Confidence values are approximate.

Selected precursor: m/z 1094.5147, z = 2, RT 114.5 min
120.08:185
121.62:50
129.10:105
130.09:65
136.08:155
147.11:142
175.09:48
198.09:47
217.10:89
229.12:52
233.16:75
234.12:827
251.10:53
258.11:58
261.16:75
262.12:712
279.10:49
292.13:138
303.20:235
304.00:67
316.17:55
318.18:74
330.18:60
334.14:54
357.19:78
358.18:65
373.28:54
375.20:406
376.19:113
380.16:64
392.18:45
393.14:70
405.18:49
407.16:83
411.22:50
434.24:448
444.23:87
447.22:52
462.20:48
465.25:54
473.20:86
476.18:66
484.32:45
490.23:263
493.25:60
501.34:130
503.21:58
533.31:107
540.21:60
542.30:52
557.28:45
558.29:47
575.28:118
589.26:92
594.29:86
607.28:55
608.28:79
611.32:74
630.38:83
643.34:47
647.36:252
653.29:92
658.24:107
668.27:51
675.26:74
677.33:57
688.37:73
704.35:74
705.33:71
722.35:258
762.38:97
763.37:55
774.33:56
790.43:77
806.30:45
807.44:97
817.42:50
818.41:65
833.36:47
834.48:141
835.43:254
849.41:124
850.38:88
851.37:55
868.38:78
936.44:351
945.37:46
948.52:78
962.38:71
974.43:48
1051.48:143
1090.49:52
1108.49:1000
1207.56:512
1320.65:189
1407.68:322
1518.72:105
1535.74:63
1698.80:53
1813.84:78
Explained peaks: 120.08 F immonium; 129.10 y(1)-H2O; 130.09 y(1)-NH3; 136.08 Y immonium; 147.11 y(1); 229.12 internal ID; 233.16 internal FI-CO; 234.12 a(2); 251.10 internal DY-CO; 261.16 internal FI; 262.12 b(2); 279.10 internal DY; 292.13 internal YQ; 303.20 y(3); 357.19 b(3)-H2O; 358.18 b(3)-NH3; 375.20 b(3); 376.19 internal FID; 392.18 internal IDY; 407.16 internal DYQ; 434.24 y(4); 473.20 b(4)-NH3; 490.23 b(4); 533.31 y(5); 647.36 y(6); 653.29 b(5); 704.35 y(14) 2+; 762.38 y(7); 849.41 y(8); 868.38 b(7); 936.44 y(9); 1051.48 y(10); 1090.49 y(11)-H2O; 1108.49 y(11); 1207.56 y(12); 1320.65 y(13); 1407.68 y(14); 1518.72 y(15)-NH3; 1535.74 y(15); 1698.80 y(16); 1813.84 y(17)
ID: NFIDYQSLVGDSSDNVMGVK 0.99
Elemental formula: C94H146N24O34S; Calculated monoisotopic mass: 2187.0154 Da; Precursor error: -0.3 ppm; Share of listed intensity explained: 65%; Bonds covered: 17 of 19; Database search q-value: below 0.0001; Taxon: Helicobacter cinaedi; Observed mass: 2187.015 Da; Residues the ladder does not order: N1-F2, G18-V19

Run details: In terms of species, the sample is from Helicobacter cinaedi CCUG 18818 = ATCC BAA-847. The sample: strain: ATCC BAA-847. Digestion protease: trypsin. The instrument was Q Exactive HF.